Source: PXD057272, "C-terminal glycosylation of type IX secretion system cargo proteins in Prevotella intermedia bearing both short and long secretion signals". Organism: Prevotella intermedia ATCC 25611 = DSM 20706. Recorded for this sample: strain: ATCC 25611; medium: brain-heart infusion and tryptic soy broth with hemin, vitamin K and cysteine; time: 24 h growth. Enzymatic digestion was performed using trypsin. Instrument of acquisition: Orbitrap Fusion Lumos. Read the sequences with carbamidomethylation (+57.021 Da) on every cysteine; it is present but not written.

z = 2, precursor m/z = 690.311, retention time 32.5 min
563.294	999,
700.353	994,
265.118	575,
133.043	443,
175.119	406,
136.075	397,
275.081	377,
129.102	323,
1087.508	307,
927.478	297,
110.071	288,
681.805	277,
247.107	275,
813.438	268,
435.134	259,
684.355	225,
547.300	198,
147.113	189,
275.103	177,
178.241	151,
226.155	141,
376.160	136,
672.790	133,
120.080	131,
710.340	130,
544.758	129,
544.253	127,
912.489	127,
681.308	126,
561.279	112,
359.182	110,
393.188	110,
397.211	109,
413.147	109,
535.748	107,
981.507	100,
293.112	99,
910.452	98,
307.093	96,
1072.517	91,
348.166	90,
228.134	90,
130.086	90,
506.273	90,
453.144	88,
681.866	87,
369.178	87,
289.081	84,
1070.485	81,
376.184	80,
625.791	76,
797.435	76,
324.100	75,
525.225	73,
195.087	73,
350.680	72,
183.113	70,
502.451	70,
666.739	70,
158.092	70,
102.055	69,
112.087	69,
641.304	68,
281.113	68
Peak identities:
175.119 → y1 +R
393.188 → y2 +W[Dioxidation]
506.273 → y3 +L
563.294 → y4 +G
700.353 → y5 +H
350.680 → y5(2+)
813.438 → y6 +L
927.478 → y7 +N
1087.508 → y8 +C
544.253 → y8(2+)
625.791 → y9(2+) +Y
293.112 → b2 +EY
453.144 → b3 +C
158.092 → y1-17
376.160 → y2-17
910.452 → y7-17
1070.485 → y8-17
535.748 → y8-17(2+)
275.103 → b2-18
435.134 → b3-18
102.055 → a1
265.118 → a2
681.308 → p-18(2+)
681.805 → p-17(2+)
195.087 → internal HG
228.134 → internal NL
275.081 → internal CN
324.100 → internal YC
525.225 → internal CNLH
110.071 → imm(H)
112.087 → imm(R-17)
133.043 → imm(C(cam))
136.075 → imm(Y)
544.758 → y8(2+) 13C
Top candidate: EYCNLHGLW[Dioxidation]R
Posterior probability: 90%
Chemical formula: C60H86N18O18S
Share of listed intensity explained: 68%
Bond coverage: 9 of 9
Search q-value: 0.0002
Precursor neutral mass: 1378.607 Da
Residues the ladder does not order: none